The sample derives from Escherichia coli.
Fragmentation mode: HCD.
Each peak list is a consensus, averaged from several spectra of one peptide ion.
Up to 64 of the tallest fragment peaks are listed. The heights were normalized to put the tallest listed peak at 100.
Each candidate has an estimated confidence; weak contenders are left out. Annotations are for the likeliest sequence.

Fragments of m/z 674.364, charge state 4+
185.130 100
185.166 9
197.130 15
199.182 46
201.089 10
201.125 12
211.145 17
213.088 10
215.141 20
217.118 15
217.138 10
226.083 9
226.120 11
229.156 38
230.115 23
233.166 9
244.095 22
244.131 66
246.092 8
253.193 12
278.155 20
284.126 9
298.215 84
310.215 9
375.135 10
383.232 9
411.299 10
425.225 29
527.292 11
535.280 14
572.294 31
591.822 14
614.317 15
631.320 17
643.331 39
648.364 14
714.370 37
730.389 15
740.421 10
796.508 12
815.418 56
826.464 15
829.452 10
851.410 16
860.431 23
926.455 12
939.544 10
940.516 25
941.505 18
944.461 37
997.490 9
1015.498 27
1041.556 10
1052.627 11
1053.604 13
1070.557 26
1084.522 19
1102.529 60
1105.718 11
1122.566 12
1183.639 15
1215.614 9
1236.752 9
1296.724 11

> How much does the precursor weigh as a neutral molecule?
Computed: 2693.427 Da. Method: (m/z − 1.00728) × 4.

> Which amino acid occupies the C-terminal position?
Lysine, symbol K.

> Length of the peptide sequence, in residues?
25 residues long.

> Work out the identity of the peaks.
{"278.155": "y2 +MK", "425.225": "y3 +F", "572.294": "y4 +F", "643.331": "y5 +A", "714.370": "y6 +A", "815.418": "y7 +T", "944.461": "y8 +E", "1015.498": "y9 +A", "1102.529": "y10 +S", "1215.614": "y11 +L", "185.130": "b2 +AI", "298.215": "b3 +L", "411.299": "b4 +L", "796.508": "b8", "1105.718": "b11 +PVL", "1236.752": "b12 +M", "740.421": "b14 2+ +NE", "926.455": "y8-H2O", "997.490": "y9-H2O", "1084.522": "y10-H2O", "197.130": "int PV", "201.089": "int AE", "201.125": "int LS", "226.083": "int NE-H2O", "226.120": "int TAA-H2O", "230.115": "int GAT", "244.095": "int NE", "244.131": "int TAA", "246.092": "int MN", "310.215": "int PVL", "375.135": "int MNE"}

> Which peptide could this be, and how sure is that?
AILLGATRPVLMNELSAETAAFFMK
Match probability: 99%